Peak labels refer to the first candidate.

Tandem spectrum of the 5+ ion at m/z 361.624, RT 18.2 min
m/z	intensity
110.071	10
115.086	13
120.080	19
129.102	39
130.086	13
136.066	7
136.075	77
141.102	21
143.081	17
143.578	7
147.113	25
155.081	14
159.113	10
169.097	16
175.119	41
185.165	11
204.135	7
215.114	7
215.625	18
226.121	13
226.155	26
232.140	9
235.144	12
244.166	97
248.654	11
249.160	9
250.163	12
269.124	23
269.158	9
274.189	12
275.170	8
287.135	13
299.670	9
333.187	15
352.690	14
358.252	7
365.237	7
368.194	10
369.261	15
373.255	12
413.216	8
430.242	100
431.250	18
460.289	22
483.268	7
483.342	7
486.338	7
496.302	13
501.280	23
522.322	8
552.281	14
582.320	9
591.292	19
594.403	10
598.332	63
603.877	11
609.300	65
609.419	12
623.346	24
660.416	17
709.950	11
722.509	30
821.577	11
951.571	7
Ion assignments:
| m/z | ion |
|---|---|
| 175.12 | y1 |
| 333.19 | y3 |
| 430.24 | y4 |
| 215.63 | y4(2+) |
| 501.28 | y5 |
| 598.33 | y6 |
| 299.67 | y6(2+) |
| 951.57 | y9 |
| 660.42 | y12(2+) |
| 709.95 | y13(2+) |
| 143.08 | b2 |
| 287.14 | b4 |
| 603.88 | b12(2+) |
| 413.22 | y4-NH3 |
| 483.27 | y5-H2O |
| 269.12 | b4-H2O |
| 368.19 | b5-H2O |
| 115.09 | a2 |
| 369.26 | internal LVR |
Putative IDs:
1. AAGSVVLVRPKKPAPASR: 0.99
Modified residues: none | Monoisotopic mass: 1803.0843 Da | Explained intensity: 34% | Bond coverage: 10 of 17 | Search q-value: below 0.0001 | Source protein: Uncharacterized protein (TGME49_315610, A0A125YNL3) | Protein's organism: Toxoplasma gondii | Precursor neutral mass: 1803.084 Da | Stretches of unproven order: G3-S4, L7-R9, P10-K12, A16-S17

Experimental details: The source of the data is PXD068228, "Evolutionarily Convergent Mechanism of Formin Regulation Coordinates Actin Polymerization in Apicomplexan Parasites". Sampled organism(s): Toxoplasma gondii ME49. Conditions of this sample: strain: ME49; extract: in-gel tryptic digest. Proteins were proteolysed with trypsin. Acquired on Orbitrap Eclipse.